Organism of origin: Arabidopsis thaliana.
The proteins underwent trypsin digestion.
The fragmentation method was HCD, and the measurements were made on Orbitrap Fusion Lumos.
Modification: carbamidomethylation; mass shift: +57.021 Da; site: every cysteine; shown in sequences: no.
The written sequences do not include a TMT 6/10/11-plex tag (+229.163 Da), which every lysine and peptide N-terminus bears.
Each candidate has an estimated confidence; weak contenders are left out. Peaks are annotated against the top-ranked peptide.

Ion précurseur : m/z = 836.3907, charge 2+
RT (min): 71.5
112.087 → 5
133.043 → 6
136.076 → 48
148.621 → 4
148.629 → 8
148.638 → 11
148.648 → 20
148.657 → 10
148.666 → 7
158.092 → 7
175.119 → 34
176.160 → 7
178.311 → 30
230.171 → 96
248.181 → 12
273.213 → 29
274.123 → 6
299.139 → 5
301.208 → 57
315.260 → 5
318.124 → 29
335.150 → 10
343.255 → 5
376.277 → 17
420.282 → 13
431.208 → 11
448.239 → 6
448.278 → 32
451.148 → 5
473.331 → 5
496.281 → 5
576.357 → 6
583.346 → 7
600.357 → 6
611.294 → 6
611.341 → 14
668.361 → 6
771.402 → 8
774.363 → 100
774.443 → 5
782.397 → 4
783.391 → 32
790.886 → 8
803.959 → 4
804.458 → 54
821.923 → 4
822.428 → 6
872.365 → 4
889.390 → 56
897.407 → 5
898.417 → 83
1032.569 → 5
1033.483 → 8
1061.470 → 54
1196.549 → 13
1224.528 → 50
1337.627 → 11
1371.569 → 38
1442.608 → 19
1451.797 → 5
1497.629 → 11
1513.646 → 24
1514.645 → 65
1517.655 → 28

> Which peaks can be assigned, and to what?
{"y1": 175.119, "y2": 335.150, "y3": 448.239, "y4": 611.294, "y5": 774.363, "y6": 889.390, "y10": 1371.569, "b1": 301.208, "b2": 448.278, "b3": 611.341, "b4": 668.361, "b5": 783.391, "b6": 898.417, "b7": 1061.470, "b9": 1337.627, "y1-NH3": 158.092, "y2-NH3": 318.124, "y3-NH3": 431.208, "y6-NH3": 872.365, "a1": 273.213, "a2": 420.282, "a3": 583.346, "a7": 1033.483, "internal IC": 274.123, "internal YGDD": 451.148, "Imm-R-NH3": 112.087, "Imm-C(cam)": 133.043, "Imm-Y": 136.076, "whole tag": 230.171}

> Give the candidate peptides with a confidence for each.
#1 AFYGDDYYICR [99%]

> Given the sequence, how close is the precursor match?
We calculate m/z 836.3874, so the error is +4.0 ppm.